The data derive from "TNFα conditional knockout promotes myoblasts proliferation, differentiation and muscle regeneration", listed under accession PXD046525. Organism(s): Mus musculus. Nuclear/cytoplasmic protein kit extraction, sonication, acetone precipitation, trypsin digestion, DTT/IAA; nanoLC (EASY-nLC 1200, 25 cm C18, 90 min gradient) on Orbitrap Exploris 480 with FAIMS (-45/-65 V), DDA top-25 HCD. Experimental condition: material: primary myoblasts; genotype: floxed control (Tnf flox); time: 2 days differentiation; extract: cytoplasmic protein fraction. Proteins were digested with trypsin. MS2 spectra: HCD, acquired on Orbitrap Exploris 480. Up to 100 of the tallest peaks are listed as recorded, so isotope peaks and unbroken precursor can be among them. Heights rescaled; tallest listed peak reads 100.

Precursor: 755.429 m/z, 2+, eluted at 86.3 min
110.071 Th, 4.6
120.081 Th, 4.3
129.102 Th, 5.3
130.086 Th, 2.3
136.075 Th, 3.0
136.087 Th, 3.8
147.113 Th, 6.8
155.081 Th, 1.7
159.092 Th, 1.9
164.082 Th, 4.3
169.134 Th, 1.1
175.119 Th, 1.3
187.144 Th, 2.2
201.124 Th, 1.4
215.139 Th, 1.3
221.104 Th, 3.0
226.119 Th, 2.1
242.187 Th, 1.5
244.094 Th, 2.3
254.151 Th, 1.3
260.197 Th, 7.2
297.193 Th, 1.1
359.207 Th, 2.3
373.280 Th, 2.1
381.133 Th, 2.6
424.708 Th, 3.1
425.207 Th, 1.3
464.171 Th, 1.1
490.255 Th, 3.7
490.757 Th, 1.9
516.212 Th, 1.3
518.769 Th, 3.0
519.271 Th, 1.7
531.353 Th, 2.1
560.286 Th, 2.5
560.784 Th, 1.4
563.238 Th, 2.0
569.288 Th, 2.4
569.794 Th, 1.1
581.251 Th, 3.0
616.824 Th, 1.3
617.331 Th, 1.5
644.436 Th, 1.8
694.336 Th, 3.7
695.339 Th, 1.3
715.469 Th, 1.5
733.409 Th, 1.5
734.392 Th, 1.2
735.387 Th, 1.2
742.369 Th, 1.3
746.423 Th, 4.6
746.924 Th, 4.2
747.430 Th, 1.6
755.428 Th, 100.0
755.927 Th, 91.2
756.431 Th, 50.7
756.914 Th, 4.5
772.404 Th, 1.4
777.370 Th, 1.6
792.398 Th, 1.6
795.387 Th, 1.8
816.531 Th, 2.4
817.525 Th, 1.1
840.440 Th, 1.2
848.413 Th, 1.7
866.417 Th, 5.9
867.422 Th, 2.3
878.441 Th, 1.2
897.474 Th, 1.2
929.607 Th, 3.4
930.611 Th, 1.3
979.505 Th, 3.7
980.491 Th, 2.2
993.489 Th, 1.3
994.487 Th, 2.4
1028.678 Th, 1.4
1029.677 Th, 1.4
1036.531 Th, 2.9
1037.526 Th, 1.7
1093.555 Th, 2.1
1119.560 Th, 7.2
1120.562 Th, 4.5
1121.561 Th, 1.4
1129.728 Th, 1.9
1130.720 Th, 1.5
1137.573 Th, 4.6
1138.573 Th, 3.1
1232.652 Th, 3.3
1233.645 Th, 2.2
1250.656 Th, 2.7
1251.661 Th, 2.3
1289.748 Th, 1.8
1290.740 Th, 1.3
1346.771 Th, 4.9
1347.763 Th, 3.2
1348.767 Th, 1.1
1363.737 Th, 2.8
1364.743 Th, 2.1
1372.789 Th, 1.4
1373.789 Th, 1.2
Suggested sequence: (+26)-HGC(cam)TVLTALGTILK - 0.90
Mods: an acetaldehyde adduct on the N-terminus and carbamidomethylation on C3 | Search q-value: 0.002 | Source protein: Myoglobin (Mb, P04247) | Residues: 65-78 | Neutral mass: 1508.843 Da | Order not fixed by the main ion series: none
Peak annotations: Imm-H 110.071, y1-18 129.102, y1-17 130.086, a1 136.087, y1 147.113, b1 164.082, int LT-28 187.144, int TV 201.124, int LT 215.139, b2 221.104, y2-18 242.187, y2 260.197, y3 373.280, b3 381.133, b8-18(2+) 424.708, b8-18(2+) isotope 425.207, b4-18 464.171, b9(2+) 490.255, b9(2+) isotope 490.757, b10(2+) 518.769, b10(2+) isotope 519.271, y5 531.353, b11-18(2+) 560.286, b11-18(2+) isotope 560.784, b5-18 563.238, b11(2+) 569.288, b11(2+) isotope 569.794, b5 581.251, b12-18(2+) 616.824, b12-18(2+) isotope 617.331, y6 644.436, b6 694.336, b6 isotope 695.339, y7 715.469, parent-18(2+) 746.423, parent-18(2+) isotope 746.924, parent-18(2+) 2nd isotope 747.430, parent(2+) 755.428, parent(2+) isotope 755.927, parent(2+) 2nd isotope 756.431, b7-18 777.370, b7 795.387, y8 816.531, b8-18 848.413, b8 866.417, b8 isotope 867.422, y9 929.607, y9 isotope 930.611, b9 979.505, y10 1028.678, y10 isotope 1029.677, b10 1036.531, b10 isotope 1037.526, b11-18 1119.560, b11-18 isotope 1120.562, b11-18 2nd isotope 1121.561, y11 1129.728, b11 1137.573, b11 isotope 1138.573, b12-18 1232.652, b12-18 isotope 1233.645, b12 1250.656, b12 isotope 1251.661, y12 1289.748, y13 1346.771, y13 isotope 1347.763, y13 2nd isotope 1348.767, b13 1363.737, b13 isotope 1364.743